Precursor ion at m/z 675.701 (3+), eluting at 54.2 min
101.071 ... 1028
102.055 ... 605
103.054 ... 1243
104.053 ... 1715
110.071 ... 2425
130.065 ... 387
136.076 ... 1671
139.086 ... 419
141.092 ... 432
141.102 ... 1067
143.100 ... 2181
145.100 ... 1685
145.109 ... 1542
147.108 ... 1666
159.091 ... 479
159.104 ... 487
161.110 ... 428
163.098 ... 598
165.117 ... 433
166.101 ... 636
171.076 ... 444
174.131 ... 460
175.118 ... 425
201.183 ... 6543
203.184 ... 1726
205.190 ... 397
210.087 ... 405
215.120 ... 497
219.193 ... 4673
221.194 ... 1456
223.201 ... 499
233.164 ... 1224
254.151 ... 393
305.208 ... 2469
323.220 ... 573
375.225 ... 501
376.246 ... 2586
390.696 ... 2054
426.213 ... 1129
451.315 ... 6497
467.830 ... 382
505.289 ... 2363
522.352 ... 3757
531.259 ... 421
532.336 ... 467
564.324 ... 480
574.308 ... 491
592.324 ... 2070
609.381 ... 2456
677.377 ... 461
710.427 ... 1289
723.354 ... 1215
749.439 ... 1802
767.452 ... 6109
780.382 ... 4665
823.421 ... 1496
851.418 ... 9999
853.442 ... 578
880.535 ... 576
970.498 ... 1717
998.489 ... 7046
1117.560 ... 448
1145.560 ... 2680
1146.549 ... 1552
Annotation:
451.315	y1 +K(itraq8)
522.352	y2 +A
609.381	y3 +S
710.427	y4 +T
767.452	y5 +G
880.535	y6 +I
376.246	b1 +(itraq8)-A
505.289	b2 +E
592.324	b3 +S
723.354	b4 +M
780.382	b5 +G
851.418	b6 +A
998.489	b7 +F
1145.560	b8 +F
749.439	y5-H2O
375.225	y5-H2O++
574.308	b3-H2O
564.324	a3
823.421	a6
1117.560	a8
102.055	imm(E)
104.053	imm(M)
Assignment: (itraq8)-AESMGAFFIGTSAK(itraq8)
Est. probability: 0.99
Other candidates: none close
Modifications: an iTRAQ 8-plex tag on the N-terminus and an iTRAQ 8-plex tag on K14; Elemental formula: C77[13C]14H145N21[15N]2O26S; Explained intensity: 55%; Backbone bonds with an ion: 13 of 13; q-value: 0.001

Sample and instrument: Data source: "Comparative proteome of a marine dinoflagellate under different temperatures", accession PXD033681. In terms of species, the sample is from Prorocentrum donghaiense. Sample conditions: material: cells; medium: K medium in filtered seawater (30 psu); itraq mix: 19, 22, 25 and 28 °C, two biological replicates each. The digest was prepared with trypsin. MS2 spectra: HCD, acquired on Q Exactive.